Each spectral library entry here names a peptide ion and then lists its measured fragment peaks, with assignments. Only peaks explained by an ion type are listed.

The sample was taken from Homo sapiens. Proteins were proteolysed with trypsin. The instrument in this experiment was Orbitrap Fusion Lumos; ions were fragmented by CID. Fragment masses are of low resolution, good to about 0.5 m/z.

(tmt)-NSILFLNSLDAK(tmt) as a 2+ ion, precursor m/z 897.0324
mz[376.14]=167 "y1"
mz[431.16]=219 "b2"
mz[447.08]=938 "y2"
mz[448.05]=181 "y2 13C"
mz[516.16]=111 "a3"
mz[544.15]=367 "b3"
mz[562.30]=192 "y3"
mz[657.27]=572 "b4"
mz[762.35]=215 "y5"
mz[776.46]=109 "a5"
mz[804.42]=675 "b5"
mz[805.47]=132 "b5 13C"
mz[876.33]=1000 "y6"
mz[887.93]=460 "parent-H2O(2+)"
mz[917.36]=227 "b6"
mz[989.20]=262 "y7"
mz[1031.41]=183 "b7"
mz[1136.58]=428 "y8"
mz[1137.52]=167 "y8 13C"
mz[1249.46]=487 "y9"
mz[1250.50]=227 "y9 13C"
mz[1346.60]=842 "b10"
mz[1347.56]=372 "b10 13C"
mz[1362.63]=151 "y10"
mz[1449.81]=128 "y11"
Confidence: confident

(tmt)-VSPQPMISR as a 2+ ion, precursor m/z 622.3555
mz[301.24]=182 "a1"
mz[329.23]=211 "b1"
mz[416.14]=204 "b2"
mz[586.17]=95 "y5-NH3"
mz[603.14]=124 "y5"
mz[613.38]=1000 "parent-H2O(2+)"
mz[641.26]=316 "b4"
mz[642.34]=86 "b4 13C"
mz[828.31]=316 "y7"
mz[829.31]=74 "y7 13C"
mz[869.28]=111 "b6"
mz[915.37]=544 "y8"
mz[916.35]=112 "y8 13C"
mz[982.49]=87 "b7"
mz[1069.43]=91 "b8"
Confidence: confident

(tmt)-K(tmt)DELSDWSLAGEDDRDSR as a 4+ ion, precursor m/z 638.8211
mz[262.12]=112 "y2"
mz[324.74]=34 "y5(2+)"
mz[351.72]=60 "b2(2+)"
mz[416.20]=33 "b3(2+)"
mz[573.91]=98 "b6(2+)"
mz[710.25]=21 "b8(2+)"
mz[764.49]=1000 "b16(3+)"
mz[802.63]=22 "b10(2+)"
mz[926.01]=41 "y16(2+)"
mz[1010.36]=27 "b14(2+)"
Confidence: confident